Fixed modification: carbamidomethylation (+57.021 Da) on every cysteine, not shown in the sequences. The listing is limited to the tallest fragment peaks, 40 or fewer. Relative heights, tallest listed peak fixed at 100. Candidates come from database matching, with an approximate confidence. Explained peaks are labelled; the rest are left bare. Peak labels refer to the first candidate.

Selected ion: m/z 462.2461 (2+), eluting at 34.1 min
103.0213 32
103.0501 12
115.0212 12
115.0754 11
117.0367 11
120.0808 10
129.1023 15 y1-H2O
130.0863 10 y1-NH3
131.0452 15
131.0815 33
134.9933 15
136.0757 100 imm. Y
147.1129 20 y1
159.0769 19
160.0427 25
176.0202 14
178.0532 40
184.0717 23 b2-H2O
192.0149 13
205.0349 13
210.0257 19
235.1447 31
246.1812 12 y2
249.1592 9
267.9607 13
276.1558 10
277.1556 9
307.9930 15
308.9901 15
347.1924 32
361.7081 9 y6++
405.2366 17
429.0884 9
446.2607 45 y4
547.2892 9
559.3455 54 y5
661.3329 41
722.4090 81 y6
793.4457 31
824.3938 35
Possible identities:
#1 NSYLEAVK: 40%
#2 NYSLEAVK: 20%
#3 YGEKEAVK: 10%

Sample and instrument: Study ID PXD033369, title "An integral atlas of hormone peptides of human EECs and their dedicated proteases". Taxon: Homo sapiens. Conditions of this sample: genotype: CPE knockout. Enzyme used for proteolysis: trypsin. The spectra were recorded on Orbitrap Exploris 480.